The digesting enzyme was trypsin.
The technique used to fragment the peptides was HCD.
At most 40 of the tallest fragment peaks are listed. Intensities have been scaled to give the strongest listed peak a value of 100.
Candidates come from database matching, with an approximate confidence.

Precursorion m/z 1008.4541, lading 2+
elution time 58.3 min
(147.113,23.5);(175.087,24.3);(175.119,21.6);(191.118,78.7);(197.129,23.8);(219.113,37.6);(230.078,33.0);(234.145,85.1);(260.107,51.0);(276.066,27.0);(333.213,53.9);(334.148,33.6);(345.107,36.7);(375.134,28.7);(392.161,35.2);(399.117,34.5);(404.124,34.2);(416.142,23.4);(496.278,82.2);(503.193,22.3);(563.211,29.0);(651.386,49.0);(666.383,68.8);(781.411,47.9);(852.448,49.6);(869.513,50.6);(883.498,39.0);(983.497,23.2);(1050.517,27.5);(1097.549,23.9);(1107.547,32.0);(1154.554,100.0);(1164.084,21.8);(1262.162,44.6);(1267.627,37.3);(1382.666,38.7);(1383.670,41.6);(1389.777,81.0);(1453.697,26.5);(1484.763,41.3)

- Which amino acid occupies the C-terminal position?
  Lysine, symbol K.

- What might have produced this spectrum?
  {"AFDNDADLGNMADGLYVSK": "confident, 99%"}

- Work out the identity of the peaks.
    147.113 y1+
  234.145 y2+
  333.213 y3+
  496.278 y4+
  666.383 y6+
  781.411 y7+
  852.448 y8+
  983.497 y9+
  1154.554 y11+
  1267.627 y12+
  1382.666 y13+
  1453.697 y14+
  219.113 b2+
  563.211 b5+
  191.118 a2+
  230.078 DN internal
  345.107 DND internal
  375.134 MADG internal
  416.142 DNDA internal
  1383.670 y13+ isotope

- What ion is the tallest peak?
  Assignment for m/z 1154.554: y11+, i.e. the last 11 residues (GNMADGLYVSK), charge 1+.

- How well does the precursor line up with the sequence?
  Compared with the calculated m/z (1008.4544), the error amounts to -0.3 ppm.